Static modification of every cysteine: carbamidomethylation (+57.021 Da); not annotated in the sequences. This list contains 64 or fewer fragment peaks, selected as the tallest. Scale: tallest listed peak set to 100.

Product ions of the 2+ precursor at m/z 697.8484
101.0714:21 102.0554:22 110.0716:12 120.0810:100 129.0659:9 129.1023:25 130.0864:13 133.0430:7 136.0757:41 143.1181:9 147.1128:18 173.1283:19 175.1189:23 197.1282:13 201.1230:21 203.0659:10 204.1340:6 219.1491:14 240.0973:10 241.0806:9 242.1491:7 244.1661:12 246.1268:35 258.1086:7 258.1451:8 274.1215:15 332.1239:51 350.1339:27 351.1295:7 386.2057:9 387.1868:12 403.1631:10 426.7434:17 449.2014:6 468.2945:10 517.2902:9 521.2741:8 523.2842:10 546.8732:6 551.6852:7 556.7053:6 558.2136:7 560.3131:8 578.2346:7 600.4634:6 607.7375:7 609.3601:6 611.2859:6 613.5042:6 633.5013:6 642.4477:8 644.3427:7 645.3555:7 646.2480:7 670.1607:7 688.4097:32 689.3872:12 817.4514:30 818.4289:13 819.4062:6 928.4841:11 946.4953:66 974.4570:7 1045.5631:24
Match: DSFVEEGNTLRK - almost certain, 99%
Mods: none | Monoisotopic mass: 1393.6838 Da | Intensity explained: 46% | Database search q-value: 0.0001 | Protein: Inositol 1,4,5-trisphosphate-gated calcium channel ITPR2 (ITPR2, Q14571) | Protein's organism: Homo sapiens | Order not fixed by the main ion series: D1-S2, G7-R11
Annotation: y1 +K = 147.1128 | y6 = 688.4097 | y7 +E = 817.4514 | y8 +E = 946.4953 | y9 +V = 1045.5631 | y9²⁺ = 523.2842 | b2 +DS = 203.0659 | b3 +F = 350.1339 | b4 +V = 449.2014 | y1-H2O = 129.1023 | y1-NH3 = 130.0864 | y8-H2O = 928.4841 | b3-H2O = 332.1239 | internal GNTL = 386.2057 | imm(E) = 102.0554 | imm(F) = 120.0810

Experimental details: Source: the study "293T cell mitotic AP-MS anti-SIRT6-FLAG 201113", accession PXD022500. The biological material was derived from Homo sapiens. The study asks how SIRT6 and the anaphase-promoting complex (APC/C) regulate each other during mitosis. HEK293T cells stably expressing FLAG-tagged SIRT6 or an empty vector were arrested in mitosis with paclitaxel, and anti-FLAG immunoprecipitates were analysed by affinity purification mass spectrometry to find SIRT6 interaction partners. Sample conditions: strain: HEK293T; material: cells; treatment: paclitaxel (mitotic arrest); time: mitosis; medium: DMEM with 10% fetal bovine serum; extract: anti-FLAG immunoprecipitation, in-gel digest. Proteins were digested with trypsin. Mass spectrometer Q Exactive HF, fragmentation HCD.